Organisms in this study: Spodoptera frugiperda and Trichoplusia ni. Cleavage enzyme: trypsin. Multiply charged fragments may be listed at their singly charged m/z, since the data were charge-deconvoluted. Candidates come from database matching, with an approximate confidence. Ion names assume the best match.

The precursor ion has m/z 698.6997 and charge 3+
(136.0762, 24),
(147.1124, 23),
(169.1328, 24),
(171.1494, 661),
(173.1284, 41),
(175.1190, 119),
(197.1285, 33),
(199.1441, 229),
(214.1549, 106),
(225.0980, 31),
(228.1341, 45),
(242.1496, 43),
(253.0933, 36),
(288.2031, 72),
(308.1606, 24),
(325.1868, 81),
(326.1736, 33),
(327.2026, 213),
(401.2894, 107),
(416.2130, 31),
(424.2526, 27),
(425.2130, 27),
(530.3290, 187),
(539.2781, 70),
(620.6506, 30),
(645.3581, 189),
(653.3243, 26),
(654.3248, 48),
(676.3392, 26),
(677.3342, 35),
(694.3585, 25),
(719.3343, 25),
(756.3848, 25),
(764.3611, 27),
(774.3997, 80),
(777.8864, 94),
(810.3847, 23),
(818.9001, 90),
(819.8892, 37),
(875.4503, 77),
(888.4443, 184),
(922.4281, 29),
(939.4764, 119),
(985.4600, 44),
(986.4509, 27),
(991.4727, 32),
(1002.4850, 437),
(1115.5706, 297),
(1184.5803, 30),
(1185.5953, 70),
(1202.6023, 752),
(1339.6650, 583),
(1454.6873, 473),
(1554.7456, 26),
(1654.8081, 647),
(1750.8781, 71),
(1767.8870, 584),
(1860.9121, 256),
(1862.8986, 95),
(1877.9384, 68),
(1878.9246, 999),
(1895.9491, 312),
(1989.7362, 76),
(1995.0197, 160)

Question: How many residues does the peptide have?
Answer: 18 residues in total.

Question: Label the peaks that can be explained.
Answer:
175.12	y1 +R
288.20	y2 +L
401.29	y3 +L
530.33	y4 +E
645.36	y5 +D
774.40	y6 +E
888.44	y7 +N
1002.49	y8 +N
1115.57	y9 +L
1202.60	y10 +S
1339.67	y11 +H
1454.69	y12 +D
1654.81	y14 +TV
1767.89	y15 +L
1895.95	y16 +Q
1995.02	y17 +V
199.14	b2 +VV
327.20	b3 +Q
756.38	y6-H2O
985.46	y8-NH3
719.33	y12-NH3 2+
818.90	y14-H2O 2+
1877.94	y16-H2O
1878.92	y16-NH3
939.48	y16-H2O 2+
171.15	a2
214.15	internal QL-CO
225.10	internal HS
228.13	internal VQ
242.15	internal QL
253.09	internal DH

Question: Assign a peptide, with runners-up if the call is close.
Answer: VVQLTVDHSLNNEDELLR
Assignment confidence: high, 99%